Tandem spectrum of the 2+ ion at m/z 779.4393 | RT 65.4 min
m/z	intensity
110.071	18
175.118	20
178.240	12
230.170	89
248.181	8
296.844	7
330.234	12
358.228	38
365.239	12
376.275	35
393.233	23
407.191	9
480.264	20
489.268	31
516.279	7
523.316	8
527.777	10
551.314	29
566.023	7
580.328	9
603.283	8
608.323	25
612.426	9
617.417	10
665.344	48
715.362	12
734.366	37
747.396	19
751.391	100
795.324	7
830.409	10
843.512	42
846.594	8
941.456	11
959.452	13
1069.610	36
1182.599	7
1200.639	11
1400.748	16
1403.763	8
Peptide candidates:
* (+229.16)-QMPEPEQLK(+229.16) | very strong, 99%
Molecular formula: C63[13C]8H118N14[15N]2O20S | Calculated monoisotopic mass: 1556.8638 Da | Mass error: +0.2 ppm | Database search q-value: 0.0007 | Organism: Felis catus | Neutral mass: 1556.864 Da | Residues whose order the peaks leave open: P3-E4, P5-E6, Q7-L8
Ions assigned: cleaved tag = 230.170, y5 = 843.512, b1 = 358.228, y7 = 1069.610, y1 = 376.275, b2 = 489.268, b4 = 715.362, a1 = 330.234, y8 = 1200.639, b6 = 941.456, y3 = 617.417, b8 = 1182.599

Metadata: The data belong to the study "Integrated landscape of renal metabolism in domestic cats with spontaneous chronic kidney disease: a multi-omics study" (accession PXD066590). The sample was taken from Felis catus. The protease here was trypsin. Data were collected on Orbitrap Fusion Lumos.